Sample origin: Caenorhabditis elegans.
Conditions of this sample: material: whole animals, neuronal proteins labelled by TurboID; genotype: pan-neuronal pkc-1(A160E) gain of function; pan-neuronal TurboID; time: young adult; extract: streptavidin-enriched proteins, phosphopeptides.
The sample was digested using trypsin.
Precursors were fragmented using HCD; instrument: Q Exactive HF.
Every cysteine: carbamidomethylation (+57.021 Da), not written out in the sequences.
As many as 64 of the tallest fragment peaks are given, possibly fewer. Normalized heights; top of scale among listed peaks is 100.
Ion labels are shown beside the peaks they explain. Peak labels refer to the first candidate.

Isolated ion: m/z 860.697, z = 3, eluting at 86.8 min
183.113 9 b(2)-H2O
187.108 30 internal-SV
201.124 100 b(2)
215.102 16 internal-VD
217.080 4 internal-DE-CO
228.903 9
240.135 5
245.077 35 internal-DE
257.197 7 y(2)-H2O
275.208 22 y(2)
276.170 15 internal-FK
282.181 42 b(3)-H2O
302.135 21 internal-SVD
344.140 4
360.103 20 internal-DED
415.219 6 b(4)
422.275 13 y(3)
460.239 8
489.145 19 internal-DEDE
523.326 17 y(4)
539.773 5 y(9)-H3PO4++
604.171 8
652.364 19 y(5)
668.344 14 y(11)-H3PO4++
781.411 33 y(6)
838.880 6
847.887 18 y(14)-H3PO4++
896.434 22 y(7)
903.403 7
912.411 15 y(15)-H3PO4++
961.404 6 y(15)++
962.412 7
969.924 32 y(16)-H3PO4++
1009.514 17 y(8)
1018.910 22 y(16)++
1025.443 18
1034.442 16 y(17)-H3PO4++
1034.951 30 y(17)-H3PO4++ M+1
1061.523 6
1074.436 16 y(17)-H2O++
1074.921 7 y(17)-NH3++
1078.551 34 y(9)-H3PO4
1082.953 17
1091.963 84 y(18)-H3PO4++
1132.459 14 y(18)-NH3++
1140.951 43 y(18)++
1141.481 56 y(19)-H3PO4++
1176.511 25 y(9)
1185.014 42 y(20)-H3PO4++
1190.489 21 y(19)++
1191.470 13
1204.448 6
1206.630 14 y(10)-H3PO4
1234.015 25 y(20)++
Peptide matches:
- LSVDEDEDEDEKS(ph)LDEETFKK - 99%
Modifications: phosphorylation on S13; Molecular formula: C104H163N24O50P; Explained intensity: 90%; Cleavages seen: 14 of 20; From protein: FYVE-type domain-containing protein (zfyv-19, Q21938); Location: 328-348; Species: Caenorhabditis elegans